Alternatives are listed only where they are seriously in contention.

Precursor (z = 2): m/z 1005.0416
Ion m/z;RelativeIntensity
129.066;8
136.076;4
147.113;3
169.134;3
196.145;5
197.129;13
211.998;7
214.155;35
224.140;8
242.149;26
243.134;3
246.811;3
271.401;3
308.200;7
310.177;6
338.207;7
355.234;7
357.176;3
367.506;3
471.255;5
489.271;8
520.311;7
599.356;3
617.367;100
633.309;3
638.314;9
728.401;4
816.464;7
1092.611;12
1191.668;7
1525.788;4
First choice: QIIENGYVYIAQPPLYK
Reliability: secure
Competing matches: nothing close
Mods: none
Chemical formula: C96H145N21O26
Precursor error: +0.8 ppm
Explained intensity: 78%
Bonds covered: 10 of 16
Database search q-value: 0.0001
Protein match: DNA gyrase subunit B (gyrB, P05652)
Location: 523-539
Organism: Bacillus subtilis
Precursor neutral mass: 2008.069 Da
Order not fixed by the main ion series: Q1-I2, N5-Y7, Y9-I10, A11-Q12, P14-L15
Explained peaks: y5 = 617.367, a2 = 214.155, b2 = 242.149, y9 = 1092.611, b6-NH3 = 638.314, b2-H2O = 224.140, b3-NH3 = 338.207, y4 = 520.311, y7 = 816.464, b3 = 355.234, y10 = 1191.668, y2 = 310.177, imm(Y) = 136.076, y13 = 1525.788, y6-NH3 = 728.401, internal-IEN = 357.176, y1 = 147.113, internal-IE = 243.134

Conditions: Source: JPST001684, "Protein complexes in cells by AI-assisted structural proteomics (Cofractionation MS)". The sample is from Bacillus subtilis subsp. subtilis str. 168. Sample details: strain: 168. The protease here was trypsin. Measured on Q Exactive.